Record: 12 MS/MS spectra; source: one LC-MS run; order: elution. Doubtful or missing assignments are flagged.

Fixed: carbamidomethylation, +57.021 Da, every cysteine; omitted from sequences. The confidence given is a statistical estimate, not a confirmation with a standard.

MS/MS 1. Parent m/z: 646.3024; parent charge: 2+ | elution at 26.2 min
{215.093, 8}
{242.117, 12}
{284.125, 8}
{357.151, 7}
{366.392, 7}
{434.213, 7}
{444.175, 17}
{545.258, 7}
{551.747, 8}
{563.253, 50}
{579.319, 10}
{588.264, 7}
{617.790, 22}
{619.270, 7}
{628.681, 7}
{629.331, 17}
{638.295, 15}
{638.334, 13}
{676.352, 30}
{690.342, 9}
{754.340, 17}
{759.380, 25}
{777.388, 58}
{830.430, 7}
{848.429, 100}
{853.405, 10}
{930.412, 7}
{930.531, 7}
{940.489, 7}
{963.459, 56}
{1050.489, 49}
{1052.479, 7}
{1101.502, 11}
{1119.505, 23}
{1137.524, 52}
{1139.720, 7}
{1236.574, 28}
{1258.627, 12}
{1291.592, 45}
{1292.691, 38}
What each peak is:
434.213,y3
563.253,y4
676.352,y5
777.388,y6
848.429,y7
963.459,y8
1050.489,y9
1137.524,y10
617.790,y11++
242.117,b3
444.175,b5
545.258,y4-H2O
759.380,y6-H2O
830.430,y7-H2O
1119.505,y10-H2O
1291.592,p
Candidate: GPSSDATLECVR
Certainty: secure
Modifications: only the fixed ones
Residues whose order the peaks leave open: C10-R12

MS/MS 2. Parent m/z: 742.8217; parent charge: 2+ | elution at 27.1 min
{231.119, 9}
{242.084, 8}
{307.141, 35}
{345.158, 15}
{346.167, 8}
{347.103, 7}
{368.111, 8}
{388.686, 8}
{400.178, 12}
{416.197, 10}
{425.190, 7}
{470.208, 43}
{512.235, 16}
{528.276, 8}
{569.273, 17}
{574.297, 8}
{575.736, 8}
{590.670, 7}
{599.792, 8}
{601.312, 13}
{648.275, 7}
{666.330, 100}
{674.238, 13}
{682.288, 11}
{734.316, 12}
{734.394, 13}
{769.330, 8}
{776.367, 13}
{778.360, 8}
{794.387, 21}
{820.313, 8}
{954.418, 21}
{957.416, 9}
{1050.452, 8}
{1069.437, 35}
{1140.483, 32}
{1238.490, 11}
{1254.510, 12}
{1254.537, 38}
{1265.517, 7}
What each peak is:
307.141,y2
470.208,y3
569.273,y4
666.330,y5
794.387,y6
954.418,y7
1069.437,y8
1140.483,y9
1254.537,y10
231.119,b2
345.158,b3
416.197,b4
674.238,b6-NH3
734.316,p-NH3++
347.103,internal-ADC
Candidate: MVNADCQPVYCK
Certainty: secure
Modifications: only the fixed ones
Residues whose order the peaks leave open: M1-V2, C11-K12

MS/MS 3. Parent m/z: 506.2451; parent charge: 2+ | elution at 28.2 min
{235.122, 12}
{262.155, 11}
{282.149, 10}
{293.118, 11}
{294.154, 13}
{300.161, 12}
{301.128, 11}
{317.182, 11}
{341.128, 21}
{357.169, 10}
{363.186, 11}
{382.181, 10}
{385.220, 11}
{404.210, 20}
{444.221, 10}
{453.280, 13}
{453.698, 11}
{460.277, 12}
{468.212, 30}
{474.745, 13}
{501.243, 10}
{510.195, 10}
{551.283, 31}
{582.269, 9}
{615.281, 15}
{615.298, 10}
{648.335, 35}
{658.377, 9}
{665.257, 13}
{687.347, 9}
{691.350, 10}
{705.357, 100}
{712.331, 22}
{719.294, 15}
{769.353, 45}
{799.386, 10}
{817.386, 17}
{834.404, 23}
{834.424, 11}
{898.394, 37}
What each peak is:
468.212,y4
615.281,y5
712.331,y6
769.353,y7
898.394,y8
317.182,y3-CH4SO
551.283,y5-CH4SO
648.335,y6-CH4SO
705.357,y7-CH4SO
834.404,y8-CH4SO
282.149,b3-H2O
Candidate: LEGPFSM(+15.99)SK
Certainty: secure
Modifications: oxidation on M7
Residues whose order the peaks leave open: S6-K9

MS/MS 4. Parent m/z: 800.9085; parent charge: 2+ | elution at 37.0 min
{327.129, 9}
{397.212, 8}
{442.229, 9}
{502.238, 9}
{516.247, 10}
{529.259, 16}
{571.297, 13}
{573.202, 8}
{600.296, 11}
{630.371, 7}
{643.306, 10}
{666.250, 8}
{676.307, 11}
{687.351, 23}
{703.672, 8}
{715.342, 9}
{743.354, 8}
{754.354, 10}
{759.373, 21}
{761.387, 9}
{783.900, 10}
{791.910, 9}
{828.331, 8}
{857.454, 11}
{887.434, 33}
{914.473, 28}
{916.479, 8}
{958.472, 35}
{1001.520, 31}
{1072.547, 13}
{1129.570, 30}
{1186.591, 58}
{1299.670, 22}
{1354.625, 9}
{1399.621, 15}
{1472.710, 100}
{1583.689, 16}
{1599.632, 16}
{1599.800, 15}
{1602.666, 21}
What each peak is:
687.351,y6
857.454,y8
1001.520,y10
1072.547,y11
1129.570,y12
1186.591,y13
1299.670,y14
529.259,b6
600.296,b7
397.212,b4-H2O
791.910,p-H2O++
Candidate: VDSLGGASGGLGNVNQR
Certainty: probable
Modifications: none
Residues whose order the peaks leave open: V1-S3, S8-G9, G10-L11, G12-R17

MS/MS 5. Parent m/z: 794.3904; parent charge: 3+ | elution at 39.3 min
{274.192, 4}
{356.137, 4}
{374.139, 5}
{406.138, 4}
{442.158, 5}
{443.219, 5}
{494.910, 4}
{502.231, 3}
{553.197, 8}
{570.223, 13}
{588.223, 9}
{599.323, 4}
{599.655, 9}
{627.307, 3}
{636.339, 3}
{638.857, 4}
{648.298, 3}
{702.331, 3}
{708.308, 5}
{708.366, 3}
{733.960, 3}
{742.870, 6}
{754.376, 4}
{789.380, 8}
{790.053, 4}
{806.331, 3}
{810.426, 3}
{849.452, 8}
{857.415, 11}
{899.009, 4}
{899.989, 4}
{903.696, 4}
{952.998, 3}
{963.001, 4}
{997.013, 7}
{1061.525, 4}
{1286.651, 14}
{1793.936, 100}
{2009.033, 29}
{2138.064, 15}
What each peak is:
274.192,y2
742.870,y14++
1793.936,y17
2009.033,y19
2138.064,y20
588.223,b6
443.219,y4-NH3
627.307,y6-NH3
952.998,y18-NH3++
442.158,b5-H2O
570.223,b6-H2O
754.376,b15-H2O++
Candidate: GGEESQPLVAEQATKPDSPADVR
Certainty: uncertain

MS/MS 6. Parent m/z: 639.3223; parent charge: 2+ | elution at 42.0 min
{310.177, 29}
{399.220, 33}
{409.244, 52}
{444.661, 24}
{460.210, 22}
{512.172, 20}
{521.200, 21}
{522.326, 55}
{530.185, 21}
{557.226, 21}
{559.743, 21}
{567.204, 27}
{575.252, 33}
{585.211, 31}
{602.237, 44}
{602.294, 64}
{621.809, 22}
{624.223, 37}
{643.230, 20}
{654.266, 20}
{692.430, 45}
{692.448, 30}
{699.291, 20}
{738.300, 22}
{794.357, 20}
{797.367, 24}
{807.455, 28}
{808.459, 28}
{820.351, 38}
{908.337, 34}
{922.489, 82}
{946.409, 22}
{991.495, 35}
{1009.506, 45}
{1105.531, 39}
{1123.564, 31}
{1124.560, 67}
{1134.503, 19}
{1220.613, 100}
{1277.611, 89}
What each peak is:
310.177,y2
409.244,y3
522.326,y4
692.430,y6
807.455,y7
922.489,y8
1009.506,y9
1123.564,y10
1220.613,y11
643.230,b7
991.495,y9-H2O
1105.531,y10-H2O
602.294,y11-NH3++
738.300,b8-H2O
399.220,internal-DGIL
808.459,y7 isotope
Candidate: GPNSDDGILVYK
Certainty: secure
Modifications: none
Residues whose order the peaks leave open: Y11-K12

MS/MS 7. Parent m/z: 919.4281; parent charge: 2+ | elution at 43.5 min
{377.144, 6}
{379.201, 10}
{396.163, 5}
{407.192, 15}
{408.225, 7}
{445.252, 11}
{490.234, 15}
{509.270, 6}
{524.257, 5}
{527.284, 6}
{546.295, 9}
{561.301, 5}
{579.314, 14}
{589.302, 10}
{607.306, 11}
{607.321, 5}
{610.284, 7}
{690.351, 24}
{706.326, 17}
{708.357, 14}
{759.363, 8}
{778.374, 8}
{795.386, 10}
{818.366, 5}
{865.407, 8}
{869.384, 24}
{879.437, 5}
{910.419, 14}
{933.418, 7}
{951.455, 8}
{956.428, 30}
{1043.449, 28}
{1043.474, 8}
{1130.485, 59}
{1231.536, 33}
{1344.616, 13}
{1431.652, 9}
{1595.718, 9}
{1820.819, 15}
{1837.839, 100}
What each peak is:
445.252,y4
546.295,y5
706.326,y6
869.384,y7
956.428,y8
1043.449,y9
1130.485,y10
1231.536,y11
1344.616,y12
1431.652,y13
407.192,b4
607.306,b6
708.357,b7
795.386,b8
589.302,b6-H2O
690.351,b7-H2O
951.455,b10-H2O
579.314,a6
910.419,p-H2O++
1837.839,p
Candidate: VSGYSLTSSSYCTGVNR
Certainty: secure
Modifications: only the fixed ones
Residues whose order the peaks leave open: V1-Y4, G14-R17

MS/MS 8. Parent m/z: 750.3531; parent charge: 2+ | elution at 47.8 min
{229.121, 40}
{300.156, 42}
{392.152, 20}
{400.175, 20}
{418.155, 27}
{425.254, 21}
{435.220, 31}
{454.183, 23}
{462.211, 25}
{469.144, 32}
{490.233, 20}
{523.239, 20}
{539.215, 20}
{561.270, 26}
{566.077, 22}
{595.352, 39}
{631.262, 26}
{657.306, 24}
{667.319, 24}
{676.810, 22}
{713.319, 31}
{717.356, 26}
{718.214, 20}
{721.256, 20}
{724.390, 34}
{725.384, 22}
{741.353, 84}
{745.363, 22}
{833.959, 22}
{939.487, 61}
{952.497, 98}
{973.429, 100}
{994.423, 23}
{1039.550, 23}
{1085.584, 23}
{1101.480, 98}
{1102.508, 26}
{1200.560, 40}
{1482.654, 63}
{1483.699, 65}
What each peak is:
435.220,y5
713.319,y7
973.429,y9
1101.480,y11
1200.560,y12
229.121,b2
300.156,b3
741.353,p-H2O++
539.215,internal-PYYD
Candidate: DIAVGAPYYDSGSGK
Certainty: probable
Modifications: none
Residues whose order the peaks leave open: D1-I2, G5-A6, P7-Y8, Y9-D10, S11-K15

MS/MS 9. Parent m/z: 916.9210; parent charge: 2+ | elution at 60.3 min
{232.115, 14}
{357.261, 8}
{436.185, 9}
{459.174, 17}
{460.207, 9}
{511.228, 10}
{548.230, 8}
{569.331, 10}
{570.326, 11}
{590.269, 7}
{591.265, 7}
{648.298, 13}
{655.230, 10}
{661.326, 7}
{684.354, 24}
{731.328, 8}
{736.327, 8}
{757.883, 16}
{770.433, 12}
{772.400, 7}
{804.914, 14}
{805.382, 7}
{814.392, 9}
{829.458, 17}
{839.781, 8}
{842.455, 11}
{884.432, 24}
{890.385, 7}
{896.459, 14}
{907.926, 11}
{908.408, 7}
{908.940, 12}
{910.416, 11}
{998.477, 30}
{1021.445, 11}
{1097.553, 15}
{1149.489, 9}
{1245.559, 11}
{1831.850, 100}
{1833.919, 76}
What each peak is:
569.331,y5
684.354,y6
884.432,y8
998.477,y9
1097.553,y10
1149.489,b10
907.926,p-H2O++
908.408,p-NH3++
Candidate: CVSELM(+15.99)VNAEDPDPLK
Certainty: probable
Modifications: oxidation on M6
Residues whose order the peaks leave open: C1-M6, A9-E10, P12-K16

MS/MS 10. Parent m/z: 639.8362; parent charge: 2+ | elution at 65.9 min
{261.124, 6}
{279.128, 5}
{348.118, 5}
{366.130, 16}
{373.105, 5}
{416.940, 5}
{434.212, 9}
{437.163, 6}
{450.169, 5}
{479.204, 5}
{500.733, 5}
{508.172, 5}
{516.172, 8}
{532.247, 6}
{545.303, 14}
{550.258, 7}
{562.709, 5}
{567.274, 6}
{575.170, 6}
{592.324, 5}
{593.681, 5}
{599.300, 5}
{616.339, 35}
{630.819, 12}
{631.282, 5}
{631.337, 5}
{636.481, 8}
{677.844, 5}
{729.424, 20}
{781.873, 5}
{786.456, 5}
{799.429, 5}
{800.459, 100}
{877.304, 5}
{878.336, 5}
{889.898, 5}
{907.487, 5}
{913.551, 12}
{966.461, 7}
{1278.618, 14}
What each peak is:
545.303,y5
616.339,y6
729.424,y7
800.459,y8
913.551,y9
366.130,b3
550.258,b5
348.118,b3-H2O
532.247,b5-H2O
Candidate: SDYIALAVVDGR
Certainty: probable
Modifications: none
Residues whose order the peaks leave open: S1-Y3, V8-R12

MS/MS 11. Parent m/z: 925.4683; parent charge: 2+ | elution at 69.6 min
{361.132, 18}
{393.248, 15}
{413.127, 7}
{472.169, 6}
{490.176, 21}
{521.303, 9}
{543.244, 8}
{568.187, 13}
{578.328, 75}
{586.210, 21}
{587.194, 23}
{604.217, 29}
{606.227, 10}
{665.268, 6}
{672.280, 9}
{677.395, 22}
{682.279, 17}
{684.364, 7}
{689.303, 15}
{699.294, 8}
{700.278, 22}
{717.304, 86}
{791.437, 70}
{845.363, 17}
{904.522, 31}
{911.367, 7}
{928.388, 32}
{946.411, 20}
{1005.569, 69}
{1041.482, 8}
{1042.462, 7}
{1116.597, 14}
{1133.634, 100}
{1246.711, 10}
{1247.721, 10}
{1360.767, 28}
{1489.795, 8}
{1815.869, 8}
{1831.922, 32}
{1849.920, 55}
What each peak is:
393.248,y3
521.303,y4
578.328,y5
677.395,y6
791.437,y7
904.522,y8
1005.569,y9
1133.634,y10
1246.711,y11
1360.767,y12
1489.795,y13
361.132,b4
490.176,b5
604.217,b6
717.304,b7
845.363,b8
946.411,b9
1116.597,y10-NH3
472.169,b5-H2O
586.210,b6-H2O
587.194,b6-NH3
699.294,b7-H2O
700.278,b7-NH3
928.388,b9-H2O
1041.482,b10-H2O
1042.462,b10-NH3
689.303,a7
1849.920,p
1247.721,y11 isotope
Candidate: SSDAENIQTINVGQVFK
Certainty: secure
Modifications: none
Residues whose order the peaks leave open: S1-A4, V15-K17

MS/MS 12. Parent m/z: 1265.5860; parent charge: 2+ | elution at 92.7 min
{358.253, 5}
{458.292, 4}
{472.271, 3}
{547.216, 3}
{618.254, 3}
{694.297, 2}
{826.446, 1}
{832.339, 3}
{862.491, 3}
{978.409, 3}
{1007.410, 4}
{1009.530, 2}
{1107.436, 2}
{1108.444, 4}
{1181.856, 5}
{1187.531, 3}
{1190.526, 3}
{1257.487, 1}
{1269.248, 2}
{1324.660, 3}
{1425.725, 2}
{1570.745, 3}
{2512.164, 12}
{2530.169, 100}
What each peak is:
458.292,y4
1009.530,y9
1324.660,y12
547.216,b5
618.254,b6
978.409,b9
1107.436,b10
832.339,b8-H2O
2530.169,p
Candidate: GTMQEAMTQEVSDIFSDTTTPIK
Certainty: probable
Modifications: none
Residues whose order the peaks leave open: G1-E5, M7-Q9, S12-I14, F15-T19, T20-K23

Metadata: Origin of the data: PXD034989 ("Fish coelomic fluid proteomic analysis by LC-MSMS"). Protease used: trypsin. MS instrument: timsTOF Pro.